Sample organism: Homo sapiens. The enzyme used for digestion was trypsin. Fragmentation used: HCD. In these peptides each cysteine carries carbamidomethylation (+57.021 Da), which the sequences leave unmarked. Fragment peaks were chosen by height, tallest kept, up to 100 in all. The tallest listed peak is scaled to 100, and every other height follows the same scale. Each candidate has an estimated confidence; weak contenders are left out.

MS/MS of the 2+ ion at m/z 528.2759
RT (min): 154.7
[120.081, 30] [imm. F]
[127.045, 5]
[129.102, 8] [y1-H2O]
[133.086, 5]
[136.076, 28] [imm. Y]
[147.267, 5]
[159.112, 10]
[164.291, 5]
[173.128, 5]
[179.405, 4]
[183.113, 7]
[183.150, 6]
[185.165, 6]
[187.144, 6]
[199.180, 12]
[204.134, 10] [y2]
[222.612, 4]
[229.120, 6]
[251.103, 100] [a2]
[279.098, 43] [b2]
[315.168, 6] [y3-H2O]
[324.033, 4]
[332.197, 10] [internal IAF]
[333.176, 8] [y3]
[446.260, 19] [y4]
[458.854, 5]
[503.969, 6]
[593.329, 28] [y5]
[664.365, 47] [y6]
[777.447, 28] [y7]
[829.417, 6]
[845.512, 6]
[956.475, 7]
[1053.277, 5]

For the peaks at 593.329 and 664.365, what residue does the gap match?
The match is alanine (A): gap 71.036, residue mass 71.037.

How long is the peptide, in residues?
It contains 9 residues.

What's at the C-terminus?
The residue is lysine (K).

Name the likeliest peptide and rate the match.
#1 DYIAFIEGK, near certain, 99%